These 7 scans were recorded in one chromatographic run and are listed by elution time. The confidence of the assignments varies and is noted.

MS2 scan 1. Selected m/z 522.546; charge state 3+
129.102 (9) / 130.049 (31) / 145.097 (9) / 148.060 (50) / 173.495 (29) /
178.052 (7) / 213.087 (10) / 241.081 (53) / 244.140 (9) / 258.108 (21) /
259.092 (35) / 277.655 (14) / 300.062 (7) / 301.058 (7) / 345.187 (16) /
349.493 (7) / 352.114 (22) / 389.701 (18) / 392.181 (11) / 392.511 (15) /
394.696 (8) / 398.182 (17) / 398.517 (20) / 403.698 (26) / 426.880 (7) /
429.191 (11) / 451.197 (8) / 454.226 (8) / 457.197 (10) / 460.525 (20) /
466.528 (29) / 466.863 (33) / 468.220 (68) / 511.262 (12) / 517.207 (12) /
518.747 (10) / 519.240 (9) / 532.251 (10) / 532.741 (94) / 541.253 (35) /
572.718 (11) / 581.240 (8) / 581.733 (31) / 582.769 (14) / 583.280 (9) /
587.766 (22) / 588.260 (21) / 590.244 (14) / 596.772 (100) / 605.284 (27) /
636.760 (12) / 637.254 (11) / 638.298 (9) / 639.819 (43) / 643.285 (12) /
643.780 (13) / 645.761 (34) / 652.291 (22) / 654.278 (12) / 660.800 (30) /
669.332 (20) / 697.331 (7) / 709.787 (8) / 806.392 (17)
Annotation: 130.049 -> y1-H2O, 148.060 -> y1, 244.140 -> b2, 258.108 -> y2-H2O, 259.092 -> y2-NH3, 345.187 -> b3, 403.698 -> b8-H3PO4++, 468.220 -> b9-H3PO4++, 511.262 -> b5-H2O, 517.207 -> b9++, 532.741 -> b10-H3PO4++, 572.718 -> b10-H2O++, 581.733 -> b10++, 583.280 -> b6-NH3, 596.772 -> b11-H3PO4++, 645.761 -> b11++, 660.800 -> b12-H3PO4++, 669.332 -> b7-H3PO4, 709.787 -> b12++, 806.392 -> b8-H3PO4
Rank 1: SRTPSAS(ph)HEEQQE (prob. 0.60); or SRTPS(ph)ASHEEQQE (prob. 0.35)
Positional isomers that this scan does not fully resolve.
Organism: Mus musculus

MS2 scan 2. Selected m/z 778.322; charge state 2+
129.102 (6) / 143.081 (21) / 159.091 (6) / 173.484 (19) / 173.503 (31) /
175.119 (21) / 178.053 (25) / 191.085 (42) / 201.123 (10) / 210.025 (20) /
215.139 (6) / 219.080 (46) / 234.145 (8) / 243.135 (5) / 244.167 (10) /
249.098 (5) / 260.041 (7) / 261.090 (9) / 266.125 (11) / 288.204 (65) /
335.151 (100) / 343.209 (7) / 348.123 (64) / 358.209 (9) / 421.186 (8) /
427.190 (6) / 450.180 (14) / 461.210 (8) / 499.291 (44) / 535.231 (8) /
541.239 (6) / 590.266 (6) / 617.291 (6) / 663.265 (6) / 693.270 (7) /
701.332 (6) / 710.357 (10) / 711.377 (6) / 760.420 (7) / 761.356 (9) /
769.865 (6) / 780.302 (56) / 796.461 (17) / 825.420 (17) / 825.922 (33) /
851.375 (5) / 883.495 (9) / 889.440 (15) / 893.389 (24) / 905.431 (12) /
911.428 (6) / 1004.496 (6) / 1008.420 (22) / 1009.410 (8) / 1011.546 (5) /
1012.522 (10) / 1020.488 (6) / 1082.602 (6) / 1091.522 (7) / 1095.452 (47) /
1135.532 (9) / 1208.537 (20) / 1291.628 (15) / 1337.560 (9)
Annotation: 175.119 -> y1, 191.085 -> a2, 201.123 -> internal-LS, 215.139 -> internal-EL-CO, 219.080 -> b2, 243.135 -> internal-EL, 261.090 -> internal-ME, 335.151 -> y2, 348.123 -> b3, 450.180 -> y3, 461.210 -> b4, 663.265 -> b6, 693.270 -> y5, 780.302 -> y6, 893.389 -> y7, 1008.420 -> y8, 1095.452 -> y9, 1208.537 -> y10, 1337.560 -> y11
Rank 1: SMELSDISNEN(deam)C(cam)R (prob. 0.99)
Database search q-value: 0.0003
Organism: Mus musculus

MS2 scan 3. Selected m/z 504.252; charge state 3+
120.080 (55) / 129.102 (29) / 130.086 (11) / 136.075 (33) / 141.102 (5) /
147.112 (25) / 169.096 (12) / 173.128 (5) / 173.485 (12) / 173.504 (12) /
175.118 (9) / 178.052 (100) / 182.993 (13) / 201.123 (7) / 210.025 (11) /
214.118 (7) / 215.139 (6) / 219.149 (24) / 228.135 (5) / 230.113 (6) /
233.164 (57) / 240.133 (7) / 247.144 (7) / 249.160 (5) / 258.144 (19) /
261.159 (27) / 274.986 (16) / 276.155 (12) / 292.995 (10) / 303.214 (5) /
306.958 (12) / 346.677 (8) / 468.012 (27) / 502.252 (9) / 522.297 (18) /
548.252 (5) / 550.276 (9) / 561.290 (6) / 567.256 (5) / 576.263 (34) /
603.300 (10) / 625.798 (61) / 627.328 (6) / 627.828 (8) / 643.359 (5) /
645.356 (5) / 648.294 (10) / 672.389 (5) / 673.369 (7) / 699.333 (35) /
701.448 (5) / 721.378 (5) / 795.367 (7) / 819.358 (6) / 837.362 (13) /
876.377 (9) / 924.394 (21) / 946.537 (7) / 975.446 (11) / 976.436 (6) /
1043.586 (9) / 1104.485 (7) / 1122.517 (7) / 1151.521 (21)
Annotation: 120.080 -> F immonium, 129.102 -> y1-H2O, 130.086 -> y1-NH3, 147.112 -> y1, 173.128 -> internal-LS-CO, 201.123 -> internal-LS, 214.118 -> internal-VGG, 219.149 -> internal-FV-CO, 228.135 -> internal-GGL, 233.164 -> a2, 247.144 -> internal-FV, 258.144 -> y2-H2O, 261.159 -> b2, 276.155 -> y2, 502.252 -> y4, 567.256 -> y11-H2O++, 576.263 -> y11++, 603.300 -> y5, 625.798 -> y12++, 699.333 -> y13++, 819.358 -> y7-H2O, 837.362 -> y7, 924.394 -> y8, 1151.521 -> y11
Rank 1: IFVGGLSPDTPEEK with a sodium ion in place of a proton (+21.982 Da); the site is not settled (prob. 0.90)
Organism: Mus musculus

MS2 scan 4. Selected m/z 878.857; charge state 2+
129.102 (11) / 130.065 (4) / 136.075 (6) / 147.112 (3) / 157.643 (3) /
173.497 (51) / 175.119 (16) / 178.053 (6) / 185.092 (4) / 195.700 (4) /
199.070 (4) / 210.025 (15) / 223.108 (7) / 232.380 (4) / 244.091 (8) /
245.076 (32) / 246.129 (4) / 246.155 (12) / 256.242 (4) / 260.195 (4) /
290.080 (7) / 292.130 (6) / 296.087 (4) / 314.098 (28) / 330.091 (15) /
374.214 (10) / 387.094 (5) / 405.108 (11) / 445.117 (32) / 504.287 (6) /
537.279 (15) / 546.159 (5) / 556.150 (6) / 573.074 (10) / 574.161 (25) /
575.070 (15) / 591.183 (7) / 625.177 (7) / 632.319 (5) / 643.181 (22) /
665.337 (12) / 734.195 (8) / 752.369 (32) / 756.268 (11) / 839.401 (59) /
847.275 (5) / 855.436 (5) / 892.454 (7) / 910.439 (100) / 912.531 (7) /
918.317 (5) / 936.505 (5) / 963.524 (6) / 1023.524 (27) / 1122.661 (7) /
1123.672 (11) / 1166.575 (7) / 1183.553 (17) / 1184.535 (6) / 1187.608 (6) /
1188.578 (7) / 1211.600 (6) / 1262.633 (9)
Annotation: 136.075 -> Y immonium, 175.119 -> y1, 245.076 -> internal-DE, 246.155 -> y2, 290.080 -> internal-EC(cam), 292.130 -> internal-QY, 330.091 -> b2, 374.214 -> y3, 405.108 -> internal-DEC(cam), 445.117 -> b3, 537.279 -> y4, 556.150 -> b4-H2O, 574.161 -> b4, 591.183 -> internal-WDEC(cam), 665.337 -> y5, 734.195 -> b5, 752.369 -> y6, 839.401 -> y7, 847.275 -> b6, 910.439 -> y8, 918.317 -> b7, 1023.524 -> y9, 1183.553 -> y10
Rank 1: C(pyrocam)WDEC(cam)IASSQYQAR (prob. 0.75); or none of these (prob. 0.25)

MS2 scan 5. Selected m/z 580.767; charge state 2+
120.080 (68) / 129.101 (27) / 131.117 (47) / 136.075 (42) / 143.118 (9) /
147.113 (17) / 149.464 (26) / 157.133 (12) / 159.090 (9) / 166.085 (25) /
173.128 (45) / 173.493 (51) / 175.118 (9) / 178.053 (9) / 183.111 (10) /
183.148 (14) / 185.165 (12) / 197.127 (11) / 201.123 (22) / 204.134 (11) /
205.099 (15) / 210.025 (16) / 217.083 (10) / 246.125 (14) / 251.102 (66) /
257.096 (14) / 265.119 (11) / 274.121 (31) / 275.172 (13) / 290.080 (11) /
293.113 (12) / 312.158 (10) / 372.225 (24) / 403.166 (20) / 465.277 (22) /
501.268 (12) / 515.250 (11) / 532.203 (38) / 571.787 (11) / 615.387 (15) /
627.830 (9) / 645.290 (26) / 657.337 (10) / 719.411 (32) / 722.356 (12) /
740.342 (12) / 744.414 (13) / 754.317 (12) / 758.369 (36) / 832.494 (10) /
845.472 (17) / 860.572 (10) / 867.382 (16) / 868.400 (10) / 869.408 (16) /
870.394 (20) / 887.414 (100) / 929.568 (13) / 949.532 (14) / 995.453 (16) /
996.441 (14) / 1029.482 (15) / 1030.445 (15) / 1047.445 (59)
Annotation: 120.080 -> F immonium, 166.085 -> y1, 246.125 -> a2, 274.121 -> b2, 403.166 -> b3, 532.203 -> y4, 645.290 -> y5, 758.369 -> y6, 867.382 -> b7, 869.408 -> y7-H2O, 870.394 -> y7-NH3, 887.414 -> y7, 995.453 -> b8, 1047.445 -> y8
Rank 1: LC(cam)ELLSEQF with a sodium ion in place of a proton (+21.982 Da) (unlocalised) (prob. 0.90)
Organism: Mus musculus

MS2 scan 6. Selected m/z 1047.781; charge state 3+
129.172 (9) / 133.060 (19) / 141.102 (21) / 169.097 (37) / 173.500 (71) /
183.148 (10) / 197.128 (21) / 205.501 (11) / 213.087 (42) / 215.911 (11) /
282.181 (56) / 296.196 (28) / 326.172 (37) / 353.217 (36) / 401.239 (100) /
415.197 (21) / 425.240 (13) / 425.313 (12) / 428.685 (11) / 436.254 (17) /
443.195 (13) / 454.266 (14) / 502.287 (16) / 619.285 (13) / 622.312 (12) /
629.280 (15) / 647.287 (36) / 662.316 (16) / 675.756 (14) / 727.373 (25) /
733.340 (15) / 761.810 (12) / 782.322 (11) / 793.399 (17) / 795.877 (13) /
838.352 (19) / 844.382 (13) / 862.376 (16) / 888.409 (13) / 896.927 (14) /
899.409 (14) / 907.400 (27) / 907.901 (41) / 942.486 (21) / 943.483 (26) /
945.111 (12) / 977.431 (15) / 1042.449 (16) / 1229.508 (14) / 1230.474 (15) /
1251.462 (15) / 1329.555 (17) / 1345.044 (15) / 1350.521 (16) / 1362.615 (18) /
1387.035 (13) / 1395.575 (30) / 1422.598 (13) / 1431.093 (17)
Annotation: 133.060 -> y1, 141.102 -> a2, 169.097 -> b2, 282.181 -> b3, 326.172 -> internal-EVP, 353.217 -> b4, 425.240 -> internal-VPDL, 436.254 -> b5-H2O, 454.266 -> b5, 662.316 -> b7, 733.340 -> y7, 844.382 -> y8-H2O, 862.376 -> y8, 1251.462 -> b12, 1350.521 -> b13
Rank 1: APLATGEDDDDEVPDLVENFDEASKNEAN with a sodium ion in place of a proton (+21.982 Da); the site is not settled (prob. 0.40); or none of these (prob. 0.60)

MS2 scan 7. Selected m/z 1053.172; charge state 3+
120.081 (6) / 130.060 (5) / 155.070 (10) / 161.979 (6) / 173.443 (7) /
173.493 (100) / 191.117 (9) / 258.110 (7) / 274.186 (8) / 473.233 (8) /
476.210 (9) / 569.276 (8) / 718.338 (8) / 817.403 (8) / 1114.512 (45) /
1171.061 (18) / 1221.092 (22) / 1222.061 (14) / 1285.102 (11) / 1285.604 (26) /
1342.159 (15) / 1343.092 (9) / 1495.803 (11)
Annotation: 120.081 -> F immonium, 191.117 -> a2, 258.110 -> internal-ADA, 274.186 -> y2, 476.210 -> b5, 718.338 -> b7, 817.403 -> b8, 1114.512 -> y20++, 1171.061 -> y21++, 1285.102 -> y23++, 1285.604 -> y23++ M+1
Rank 1: AFADALEVIPMALSENSGMNPIQTMTEVR plus a sodium ion in place of a proton (+21.982 Da), site not determined (prob. 0.40); or none of these (prob. 0.60)

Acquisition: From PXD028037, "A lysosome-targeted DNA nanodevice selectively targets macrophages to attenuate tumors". Derived from Mus musculus. Cells lysed in 4% sodium deoxycholate, reduced with DTT, alkylated with iodoacetamide, trypsin digested overnight, SDC removed by TFA precipitation, desalted on Oasis HLB µElution plate; LC-MS/MS on Orbitrap Fusion Lumos. The proteins had been digested by trypsin. Mass spectrometer Orbitrap Fusion Lumos, fragmentation HCD.